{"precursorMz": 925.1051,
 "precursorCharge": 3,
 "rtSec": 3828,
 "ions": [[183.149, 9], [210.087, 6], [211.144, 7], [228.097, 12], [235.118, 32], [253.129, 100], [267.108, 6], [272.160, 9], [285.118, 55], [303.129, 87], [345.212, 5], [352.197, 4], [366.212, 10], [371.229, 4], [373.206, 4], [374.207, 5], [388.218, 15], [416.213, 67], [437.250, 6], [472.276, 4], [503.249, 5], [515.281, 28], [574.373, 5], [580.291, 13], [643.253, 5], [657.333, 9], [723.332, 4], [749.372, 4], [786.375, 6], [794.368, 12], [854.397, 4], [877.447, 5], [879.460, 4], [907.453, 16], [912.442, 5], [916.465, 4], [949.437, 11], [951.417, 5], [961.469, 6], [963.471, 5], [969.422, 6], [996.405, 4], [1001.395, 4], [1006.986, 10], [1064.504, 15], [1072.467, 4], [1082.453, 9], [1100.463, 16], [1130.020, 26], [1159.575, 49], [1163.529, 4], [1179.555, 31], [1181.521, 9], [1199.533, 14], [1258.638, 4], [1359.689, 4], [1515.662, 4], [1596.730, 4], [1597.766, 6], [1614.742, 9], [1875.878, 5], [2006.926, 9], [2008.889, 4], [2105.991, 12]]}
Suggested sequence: [Carbamyl]-TTGIVMDSGDGVTHTVPIYEGYALPH (confidence 99%)
Modified residues: carbamylation on the N-terminus; Mass error: -4.7 ppm; Explained intensity: 76%; Bonds covered: 16 of 25; Neutral mass: 2772.293 Da; Order not fixed by the main ion series: T1-G3, G9-D10, G11-H14, P17-I18, G21-Y22, P25-H26
Peaks accounted for:
183.15	PI-CO internal
211.14	PI internal
228.10	b(2)-H2O
235.12	y(2)-H2O
253.13	y(2)
272.16	TGI internal
285.12	b(3)-H2O
303.13	b(3)
366.21	y(3)
371.23	TGIV internal
374.21	PIY internal
388.22	a(4)
416.21	b(4)
437.25	y(4)
503.25	PIYE internal
515.28	b(5)
580.29	y(10)++
657.33	y(6)
723.33	PIYEGY internal
786.38	y(7)
877.45	y(16)++
949.44	y(8)
963.47	y(18)++
1006.99	y(19)++
1064.50	y(20)++
1130.02	y(21)++
1159.58	y(10)
1179.56	y(22)++
1258.64	y(11)
1359.69	y(12)
1515.66	b(15)
1596.73	b(16)-H2O
1614.74	b(16)

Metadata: Species sampled: Homo sapiens. The sample: strain: BT-474; material: cultured breast cancer cells; extract: full proteome, hydrophilic strong anion exchange fractionation; fraction: 23. Acquired with HCD fragmentation.